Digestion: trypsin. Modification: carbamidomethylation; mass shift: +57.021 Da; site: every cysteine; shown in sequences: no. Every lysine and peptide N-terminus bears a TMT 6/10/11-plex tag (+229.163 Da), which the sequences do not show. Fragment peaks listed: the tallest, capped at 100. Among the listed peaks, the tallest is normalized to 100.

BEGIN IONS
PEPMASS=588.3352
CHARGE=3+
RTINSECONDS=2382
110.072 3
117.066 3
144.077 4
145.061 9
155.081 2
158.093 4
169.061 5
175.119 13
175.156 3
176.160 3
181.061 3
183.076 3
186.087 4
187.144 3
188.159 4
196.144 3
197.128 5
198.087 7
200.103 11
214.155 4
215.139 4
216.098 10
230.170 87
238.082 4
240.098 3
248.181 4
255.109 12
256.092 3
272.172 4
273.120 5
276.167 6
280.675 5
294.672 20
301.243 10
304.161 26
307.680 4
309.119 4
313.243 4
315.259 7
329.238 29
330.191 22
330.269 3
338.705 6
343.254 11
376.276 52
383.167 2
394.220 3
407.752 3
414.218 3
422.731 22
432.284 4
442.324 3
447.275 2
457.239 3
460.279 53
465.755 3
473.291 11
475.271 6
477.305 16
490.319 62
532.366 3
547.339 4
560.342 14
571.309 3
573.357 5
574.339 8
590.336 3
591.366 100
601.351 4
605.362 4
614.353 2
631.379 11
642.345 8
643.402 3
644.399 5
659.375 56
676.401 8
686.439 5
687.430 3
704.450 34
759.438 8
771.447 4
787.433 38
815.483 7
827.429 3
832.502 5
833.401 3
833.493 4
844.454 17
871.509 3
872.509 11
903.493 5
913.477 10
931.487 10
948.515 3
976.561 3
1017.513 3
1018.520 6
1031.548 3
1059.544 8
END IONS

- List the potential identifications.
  {"VMQAQGSQLTNK": "near certain, 99%"}

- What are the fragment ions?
  376.276 = y1, 490.319 = y2, 591.366 = y3, 704.450 = y4, 832.502 = y5, 976.561 = y7, 329.238 = b1, 460.279 = b2, 659.375 = b4, 787.433 = b5, 844.454 = b6, 931.487 = b7, 1059.544 = b8, 473.291 = y2-17, 573.357 = y3-18, 574.339 = y3-17, 686.439 = y4-18, 687.430 = y4-17, 815.483 = y5-17, 407.752 = y5-18^2+, 571.309 = b3-17, 642.345 = b4-17, 827.429 = b6-17, 913.477 = b7-18, 301.243 = a1, 432.284 = a2, 560.342 = a3, 631.379 = a4, 759.438 = a5, 903.493 = a7, 1031.548 = a8, 117.066 = internal GS-28, 145.061 = internal GS, 158.093 = internal QG-28, 186.087 = internal QG, 187.144 = internal LT-28, 197.128 = internal LT-18, 198.087 = internal SQ-18, 200.103 = internal QA, 215.139 = internal LT, 216.098 = internal SQ, 255.109 = internal QGS-18, 273.120 = internal QGS, 457.239 = internal QLTN, 230.170 = intact tag